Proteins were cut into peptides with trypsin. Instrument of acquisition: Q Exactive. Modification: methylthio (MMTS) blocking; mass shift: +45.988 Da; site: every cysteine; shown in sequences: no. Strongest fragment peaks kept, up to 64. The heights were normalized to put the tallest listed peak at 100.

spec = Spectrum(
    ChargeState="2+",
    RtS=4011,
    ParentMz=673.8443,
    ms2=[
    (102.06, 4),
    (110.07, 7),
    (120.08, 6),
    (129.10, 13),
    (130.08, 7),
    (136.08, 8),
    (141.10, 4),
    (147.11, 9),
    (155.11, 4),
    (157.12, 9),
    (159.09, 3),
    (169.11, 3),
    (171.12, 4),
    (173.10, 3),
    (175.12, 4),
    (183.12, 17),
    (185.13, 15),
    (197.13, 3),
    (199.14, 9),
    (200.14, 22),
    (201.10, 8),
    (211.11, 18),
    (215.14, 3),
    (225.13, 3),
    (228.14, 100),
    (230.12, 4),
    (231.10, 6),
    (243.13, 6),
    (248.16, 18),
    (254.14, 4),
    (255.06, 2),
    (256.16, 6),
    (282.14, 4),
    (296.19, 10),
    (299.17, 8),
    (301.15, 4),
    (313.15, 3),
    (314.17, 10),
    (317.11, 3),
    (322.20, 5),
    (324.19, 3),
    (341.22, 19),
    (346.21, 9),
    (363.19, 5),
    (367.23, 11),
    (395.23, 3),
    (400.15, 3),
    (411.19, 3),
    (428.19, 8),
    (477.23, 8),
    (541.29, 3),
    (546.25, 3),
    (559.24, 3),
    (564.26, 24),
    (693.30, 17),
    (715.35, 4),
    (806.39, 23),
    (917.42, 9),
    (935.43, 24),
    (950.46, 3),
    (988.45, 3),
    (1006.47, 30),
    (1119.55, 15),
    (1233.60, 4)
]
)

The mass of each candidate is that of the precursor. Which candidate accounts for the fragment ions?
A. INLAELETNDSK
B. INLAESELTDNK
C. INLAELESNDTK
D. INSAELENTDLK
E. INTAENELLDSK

INLAELESNDTK, choice C.

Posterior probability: 99%
Peak annotations: 102.06 = E immonium; 147.11 = y1; 185.13 = LA internal; 200.14 = a2; 211.11 = b2-NH3; 215.14 = EL-CO internal; 228.14 = b2; 243.13 = EL internal; 248.16 = y2; 314.17 = LAE internal; 317.11 = SND internal; 341.22 = b3; 363.19 = y3; 395.23 = b4-NH3; 477.23 = y4; 546.25 = y5-H2O; 564.26 = y5; 693.30 = y6; 806.39 = y7; 917.42 = y8-H2O; 935.43 = y8; 1006.47 = y9; 1119.55 = y10; 1233.60 = y11